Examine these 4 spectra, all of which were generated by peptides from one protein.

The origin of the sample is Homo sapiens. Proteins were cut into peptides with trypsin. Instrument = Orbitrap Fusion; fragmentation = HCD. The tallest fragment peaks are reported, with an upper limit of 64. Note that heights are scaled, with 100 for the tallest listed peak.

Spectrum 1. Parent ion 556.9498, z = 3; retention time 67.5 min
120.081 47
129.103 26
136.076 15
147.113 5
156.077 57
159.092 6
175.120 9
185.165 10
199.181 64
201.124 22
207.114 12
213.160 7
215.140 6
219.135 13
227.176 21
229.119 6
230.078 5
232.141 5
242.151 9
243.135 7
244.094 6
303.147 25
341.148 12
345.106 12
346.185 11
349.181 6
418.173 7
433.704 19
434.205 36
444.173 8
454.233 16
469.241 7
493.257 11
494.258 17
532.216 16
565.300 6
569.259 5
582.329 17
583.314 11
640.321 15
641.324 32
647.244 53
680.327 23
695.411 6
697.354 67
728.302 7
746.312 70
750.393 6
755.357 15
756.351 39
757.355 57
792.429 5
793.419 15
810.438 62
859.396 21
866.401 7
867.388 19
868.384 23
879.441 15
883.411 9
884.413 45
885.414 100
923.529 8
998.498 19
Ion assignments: y1 +H = 156.077; y2 +F = 303.147; y3 +D = 418.173; y4 +N = 532.216; y5 +D = 647.244; y6 +V = 746.312; y7 +L = 859.396; b2 +DL = 229.119; b5 +KPE = 583.314; b6 +N = 697.354; b6++ = 349.181; b7 +I = 810.438; b8 +L = 923.529; y6-H2O = 728.302; b5-H2O = 565.300; b6-NH3 = 680.327; b7-H2O = 792.429; b7-NH3 = 793.419; a2 = 201.124; int PEN = 341.148; int DND = 345.106; int VDND = 444.173; int PENI = 454.233; int KPEN = 469.241; imm F = 120.081
Top candidate: DLKPENILVDNDFH
P(correct): 99%

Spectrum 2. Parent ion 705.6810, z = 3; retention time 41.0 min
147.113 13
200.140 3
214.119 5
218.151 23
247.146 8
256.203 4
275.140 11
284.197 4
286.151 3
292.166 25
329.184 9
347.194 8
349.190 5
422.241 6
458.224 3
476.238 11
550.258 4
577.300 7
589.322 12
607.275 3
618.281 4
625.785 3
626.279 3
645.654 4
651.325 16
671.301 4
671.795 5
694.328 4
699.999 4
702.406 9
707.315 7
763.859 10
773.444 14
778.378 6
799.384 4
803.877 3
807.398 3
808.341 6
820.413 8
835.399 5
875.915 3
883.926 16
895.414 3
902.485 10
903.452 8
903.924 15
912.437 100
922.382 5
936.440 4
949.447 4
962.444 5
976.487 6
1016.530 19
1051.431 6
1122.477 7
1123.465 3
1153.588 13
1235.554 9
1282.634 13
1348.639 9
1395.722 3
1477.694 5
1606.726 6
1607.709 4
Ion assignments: y1 +K = 147.113; y2 +A = 218.151; y3 +E = 347.194; y4 +E = 476.238; y5 +L = 589.322; y6 +L = 702.406; y7 +A = 773.444; y8 +E = 902.485; y9 +N = 1016.530; y10 +H = 1153.588; y10++ = 577.300; y11 +E = 1282.634; y12 +I = 1395.722; y13++ +C[+57.0215] = 778.378; y14++ +N = 835.399; y15++ +P = 883.926; y16++ +G = 912.437; y17++ +K = 976.487; y17+++ = 651.325; b2 +YK = 292.166; b3 +G = 349.190; b8 = 962.444; b9++ +H = 550.258; b10++ +N = 607.275; b11++ +E = 671.795; b12++ +A = 707.315; b13++ +L = 763.859; b16++ +LEE = 949.447; y2-H2O = 200.140; y3-H2O = 329.184; y4-H2O = 458.224; y16-NH3++ = 903.924; b2-NH3 = 275.140; b15-H2O++ = 875.915; precursor-NH3+++ = 699.999
Top candidate: YKGPNC[+57.0215]IEHNEALLEEAK
P(correct): 99%

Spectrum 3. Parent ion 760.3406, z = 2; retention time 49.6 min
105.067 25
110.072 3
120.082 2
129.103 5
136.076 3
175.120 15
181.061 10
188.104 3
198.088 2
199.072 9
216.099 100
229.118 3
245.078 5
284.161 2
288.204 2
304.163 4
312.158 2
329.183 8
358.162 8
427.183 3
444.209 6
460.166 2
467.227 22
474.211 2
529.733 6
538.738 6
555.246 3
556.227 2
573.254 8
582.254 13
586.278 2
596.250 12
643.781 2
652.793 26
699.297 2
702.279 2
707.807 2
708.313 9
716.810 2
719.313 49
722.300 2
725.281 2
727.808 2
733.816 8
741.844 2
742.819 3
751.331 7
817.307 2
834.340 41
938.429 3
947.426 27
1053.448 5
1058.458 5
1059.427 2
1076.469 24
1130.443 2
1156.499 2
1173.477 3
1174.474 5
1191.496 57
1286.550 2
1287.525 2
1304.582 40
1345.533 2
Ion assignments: y1 +R = 175.120; y2 +E = 304.163; y3 +Y = 467.227; y4 +D = 582.254; y5 +H = 719.313; y6 +D = 834.340; y7 +I = 947.426; y7++ = 474.211; y8 +E = 1076.469; y8++ = 538.738; y9 +D = 1191.496; y9++ = 596.250; y10 +I = 1304.582; y10++ = 652.793; b2 +SQ = 216.099; b3 +I = 329.183; b4 +D = 444.209; b5 +E = 573.254; b8 +IDH = 938.429; b9 +D = 1053.448; y6-NH3 = 817.307; y8-H2O = 1058.458; y8-H2O++ = 529.733; y9-H2O = 1173.477; y9-NH3 = 1174.474; y11-NH3++ = 708.313; b2-H2O = 198.088; b2-NH3 = 199.072; b3-NH3 = 312.158; b4-NH3 = 427.183; b5-H2O = 555.246; b5-NH3 = 556.227; a2 = 188.104; precursor-H2O++ = 751.331; int ID = 229.118; int DE = 245.078; int IDE = 358.162; imm H = 110.072; imm Y = 136.076
Top candidate: SQIDEIDHDYER
P(correct): 99%

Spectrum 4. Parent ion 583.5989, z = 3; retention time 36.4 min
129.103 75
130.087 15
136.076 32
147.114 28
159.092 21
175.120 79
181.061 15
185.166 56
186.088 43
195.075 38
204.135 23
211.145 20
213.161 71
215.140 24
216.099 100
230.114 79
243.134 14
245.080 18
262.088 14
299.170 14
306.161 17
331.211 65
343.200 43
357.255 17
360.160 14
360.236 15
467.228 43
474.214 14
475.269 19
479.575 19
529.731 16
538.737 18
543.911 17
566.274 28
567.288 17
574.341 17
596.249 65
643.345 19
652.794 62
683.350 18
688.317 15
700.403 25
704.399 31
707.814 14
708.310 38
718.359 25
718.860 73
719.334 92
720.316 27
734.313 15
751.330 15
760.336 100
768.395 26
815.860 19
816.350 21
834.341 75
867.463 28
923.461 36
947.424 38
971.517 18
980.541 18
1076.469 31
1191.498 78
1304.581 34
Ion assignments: y1 +R = 175.120; y3 +YE = 467.228; y5++ +HD = 360.160; y6 +D = 834.341; y7 +I = 947.424; y7++ = 474.214; y8 +E = 1076.469; y8++ = 538.737; y9 +D = 1191.498; y9++ = 596.249; y10 +I = 1304.581; y10++ = 652.794; y12++ +SQ = 760.336; b2 +TQ = 230.114; y8-H2O++ = 529.731; y11-H2O++ = 707.814; y11-NH3++ = 708.310; y12-H2O++ = 751.330; y13-NH3++ = 815.860; imm Y = 136.076
Top candidate: TQSQIDEIDHDYER
P(correct): 99%

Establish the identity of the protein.
Receptor-interacting serine/threonine-protein kinase 1 (RIPK1, Q13546).

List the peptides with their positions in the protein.
YKGPNCIEHNEALLEEAK (48-65), DLKPENILVDNDFH (138-151), TQSQIDEIDHDYER (608-621), SQIDEIDHDYER (610-621).

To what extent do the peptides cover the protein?
7% coverage, from 46 of 671 residues.